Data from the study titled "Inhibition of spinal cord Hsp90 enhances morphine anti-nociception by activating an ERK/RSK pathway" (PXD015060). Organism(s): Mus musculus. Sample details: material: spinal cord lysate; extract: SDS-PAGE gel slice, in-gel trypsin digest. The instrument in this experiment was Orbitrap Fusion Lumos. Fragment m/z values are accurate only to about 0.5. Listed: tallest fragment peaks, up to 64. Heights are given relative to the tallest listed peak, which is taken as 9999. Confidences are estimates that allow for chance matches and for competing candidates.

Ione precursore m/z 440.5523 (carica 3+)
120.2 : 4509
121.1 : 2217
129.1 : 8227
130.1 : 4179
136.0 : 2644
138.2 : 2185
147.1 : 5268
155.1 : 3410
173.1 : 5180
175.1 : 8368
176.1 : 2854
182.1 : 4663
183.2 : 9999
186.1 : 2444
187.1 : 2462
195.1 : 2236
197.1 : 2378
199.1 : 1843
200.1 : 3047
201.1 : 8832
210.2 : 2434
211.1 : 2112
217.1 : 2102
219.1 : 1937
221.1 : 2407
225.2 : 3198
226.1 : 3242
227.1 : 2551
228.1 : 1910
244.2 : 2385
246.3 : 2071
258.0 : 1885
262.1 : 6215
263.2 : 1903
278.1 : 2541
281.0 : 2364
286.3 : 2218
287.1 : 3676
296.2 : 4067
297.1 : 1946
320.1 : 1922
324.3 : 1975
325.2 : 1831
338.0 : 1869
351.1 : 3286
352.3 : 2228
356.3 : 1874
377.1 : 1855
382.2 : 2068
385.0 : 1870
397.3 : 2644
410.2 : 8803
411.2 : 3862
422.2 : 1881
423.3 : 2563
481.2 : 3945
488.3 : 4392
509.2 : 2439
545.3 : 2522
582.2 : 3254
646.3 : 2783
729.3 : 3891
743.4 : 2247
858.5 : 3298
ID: [+42.0106]-ETDRK[+42.0106]GDSLSK, 40%; alternatively ETDRK[+42.0106]GDSLSK[+42.0106], 20%; alternatively something else, 40%
Too few site-determining ions to place the modification firmly.
Peak assignments for the leading candidate: 129.1: y(1)-H2O; 147.1: y(1); 217.1: y(2)-NH3; 258.0: b(6)(3+); 296.2: b(7)(3+)